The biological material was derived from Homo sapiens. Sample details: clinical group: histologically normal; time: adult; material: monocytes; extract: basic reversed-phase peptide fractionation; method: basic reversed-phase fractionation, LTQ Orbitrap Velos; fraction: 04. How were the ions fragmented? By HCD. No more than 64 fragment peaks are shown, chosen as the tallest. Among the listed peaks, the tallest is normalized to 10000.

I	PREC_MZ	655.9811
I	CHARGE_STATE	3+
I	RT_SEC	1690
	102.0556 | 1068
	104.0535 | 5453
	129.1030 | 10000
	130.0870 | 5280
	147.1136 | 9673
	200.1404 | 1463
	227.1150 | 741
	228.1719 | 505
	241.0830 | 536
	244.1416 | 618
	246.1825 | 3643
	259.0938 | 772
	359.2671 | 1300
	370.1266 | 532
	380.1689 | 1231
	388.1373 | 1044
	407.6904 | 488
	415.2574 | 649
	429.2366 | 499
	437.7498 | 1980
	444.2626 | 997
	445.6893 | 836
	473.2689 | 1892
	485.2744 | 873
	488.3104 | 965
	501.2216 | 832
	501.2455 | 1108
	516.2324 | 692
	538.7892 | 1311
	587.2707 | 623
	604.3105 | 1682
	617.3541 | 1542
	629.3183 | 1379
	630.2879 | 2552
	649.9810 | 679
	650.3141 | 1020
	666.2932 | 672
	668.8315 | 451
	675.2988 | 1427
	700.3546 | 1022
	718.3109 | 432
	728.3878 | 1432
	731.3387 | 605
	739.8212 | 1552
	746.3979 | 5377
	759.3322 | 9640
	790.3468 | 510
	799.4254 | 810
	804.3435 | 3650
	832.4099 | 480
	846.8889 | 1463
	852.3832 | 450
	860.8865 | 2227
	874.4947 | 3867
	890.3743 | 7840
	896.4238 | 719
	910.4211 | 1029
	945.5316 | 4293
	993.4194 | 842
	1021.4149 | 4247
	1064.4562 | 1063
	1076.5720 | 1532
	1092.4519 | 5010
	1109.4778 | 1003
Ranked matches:
1. SRQEEEMMAKEEELVK, probability 99%
Chemical formula: C80H136N22O31S2
Calculated monoisotopic mass: 1964.9183 Da
Error: +1.6 ppm
Share of listed intensity explained: 91%
Protein's organism: Homo sapiens
Residues whose order the peaks leave open: S1-R2, Q3-E4
Ion assignments: 102.0556 [imm(E)]; 104.0535 [imm(M)]; 129.1030 [y1-H2O]; 130.0870 [y1-NH3]; 147.1136 [y1]; 200.1404 [internal-AK]; 227.1150 [b2-NH3]; 228.1719 [y2-H2O]; 241.0830 [internal-EE-H2O]; 244.1416 [b2]; 246.1825 [y2]; 259.0938 [internal-EE]; 359.2671 [y3]; 370.1266 [internal-EEE-H2O]; 380.1689 [b6^2+]; 388.1373 [internal-EEE]; 429.2366 [y7-NH3^2+]; 437.7498 [y7^2+]; 445.6893 [b7^2+]; 473.2689 [y8^2+]; 488.3104 [y4]; 501.2216 [internal-EEEL]; 501.2455 [b4]; 516.2324 [internal-KEEE]; 538.7892 [y9^2+]; 604.3105 [y10^2+]; 617.3541 [y5]; 630.2879 [b5]; 649.9810 [p-H2O^3+]; 650.3141 [p-NH3^3+]; 666.2932 [b11-H2O^2+]; 668.8315 [y11^2+]; 675.2988 [b11^2+]; 728.3878 [y6-H2O]; 731.3387 [a6]; 739.8212 [b12^2+]; 746.3979 [y6]; 759.3322 [b6]; 804.3435 [b13^2+]; 860.8865 [b14^2+]; 874.4947 [y7]; 890.3743 [b7]; 910.4211 [b15^2+]; 945.5316 [y8]; 993.4194 [a8]; 1021.4149 [b8]; 1064.4562 [a9]; 1076.5720 [y9]; 1092.4519 [b9]